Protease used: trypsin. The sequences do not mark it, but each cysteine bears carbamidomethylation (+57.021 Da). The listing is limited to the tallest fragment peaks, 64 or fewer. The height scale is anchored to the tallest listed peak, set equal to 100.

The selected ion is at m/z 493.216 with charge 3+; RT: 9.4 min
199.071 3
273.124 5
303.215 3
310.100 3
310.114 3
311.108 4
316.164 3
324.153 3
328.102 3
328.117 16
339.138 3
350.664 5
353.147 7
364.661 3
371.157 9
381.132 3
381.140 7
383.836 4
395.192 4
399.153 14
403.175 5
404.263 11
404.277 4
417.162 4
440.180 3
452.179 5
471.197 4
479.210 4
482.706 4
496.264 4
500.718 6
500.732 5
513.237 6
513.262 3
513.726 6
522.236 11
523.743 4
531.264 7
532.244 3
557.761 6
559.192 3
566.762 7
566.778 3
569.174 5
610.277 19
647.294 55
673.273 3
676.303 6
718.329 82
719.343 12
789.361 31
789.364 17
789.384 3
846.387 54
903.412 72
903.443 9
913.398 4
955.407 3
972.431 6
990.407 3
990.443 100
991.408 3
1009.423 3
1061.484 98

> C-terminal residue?
That is arginine (R).

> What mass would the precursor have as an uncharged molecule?
It is 1476.626 Da, since (m/z − 1.00728) × 3 gives that value.

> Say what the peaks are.
303.22: y2+
324.15: y4++
328.12: b3-H2O+
350.66: y5-H2O++
395.19: y6++
399.15: b4-H2O+
404.26: y3+
417.16: b4+
522.24: y10-H2O++
557.76: y11-H2O++
566.76: y11++
610.28: y12++
647.29: y4+
718.33: y5+
789.36: y6+
846.39: y7+
903.41: y8+
972.43: y9-H2O+
990.44: y9+
1061.48: y10+

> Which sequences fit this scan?
EESAASGGAAY(+79.97)TKR - very high

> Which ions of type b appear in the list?
b4.

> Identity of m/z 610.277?
The ion observed at m/z 610.277 is y12++. It represents the last 12 residues (SAASGGAAYTKR), charge 2+.

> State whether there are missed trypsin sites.
The peptide has 1, after K13.

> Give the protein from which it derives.
Thyroid hormone receptor-associated protein 3 (THRAP3, Q9Y2W1), residues 334 to 347.